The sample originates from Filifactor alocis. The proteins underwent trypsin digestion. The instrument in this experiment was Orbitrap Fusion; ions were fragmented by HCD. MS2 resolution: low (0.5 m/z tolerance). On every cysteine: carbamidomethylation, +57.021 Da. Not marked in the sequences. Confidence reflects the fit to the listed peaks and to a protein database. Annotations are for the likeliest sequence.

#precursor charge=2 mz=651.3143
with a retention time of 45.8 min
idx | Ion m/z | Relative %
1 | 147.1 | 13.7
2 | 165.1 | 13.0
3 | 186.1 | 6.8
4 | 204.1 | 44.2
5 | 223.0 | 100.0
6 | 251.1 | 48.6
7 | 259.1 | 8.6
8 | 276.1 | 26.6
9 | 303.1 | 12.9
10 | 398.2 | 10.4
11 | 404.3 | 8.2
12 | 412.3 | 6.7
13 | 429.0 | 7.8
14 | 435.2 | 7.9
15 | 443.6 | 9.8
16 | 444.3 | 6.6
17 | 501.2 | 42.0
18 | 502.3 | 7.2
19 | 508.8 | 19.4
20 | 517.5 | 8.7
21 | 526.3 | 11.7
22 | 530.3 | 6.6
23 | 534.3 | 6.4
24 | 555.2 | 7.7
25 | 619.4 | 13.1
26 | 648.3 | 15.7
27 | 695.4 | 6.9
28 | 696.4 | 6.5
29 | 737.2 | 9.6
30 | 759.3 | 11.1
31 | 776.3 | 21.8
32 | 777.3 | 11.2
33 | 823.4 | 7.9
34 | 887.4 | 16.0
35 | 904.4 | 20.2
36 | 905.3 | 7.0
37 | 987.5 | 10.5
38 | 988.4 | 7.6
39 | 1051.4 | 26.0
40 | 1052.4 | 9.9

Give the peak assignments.
y1 at 147.1 | y2 at 204.1 | y3 at 303.1 | y4 at 404.3 | y5 at 501.2 | y6 at 648.3 | y7 at 776.3 | y8 at 904.4 | y9 at 1051.4 | b3 at 398.2 | y2-H2O at 186.1 | y7-NH3 at 759.3 | y8-NH3 at 887.4 | a2 at 223.0 | b2 or y5 2+ at 251.1 | y9 2+ or b4 at 526.3 | y5 isotope at 502.3 | y7 isotope at 777.3 | y8 isotope at 905.3 | y9 isotope at 1052.4

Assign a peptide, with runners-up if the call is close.
SYFQQM[Oxidation]PTVGK
Conf.: almost certain

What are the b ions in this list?
b3.

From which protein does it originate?
Glutaconyl-CoA decarboxylase subunit alpha (gcdA, D6GTN3), residues 8 to 18.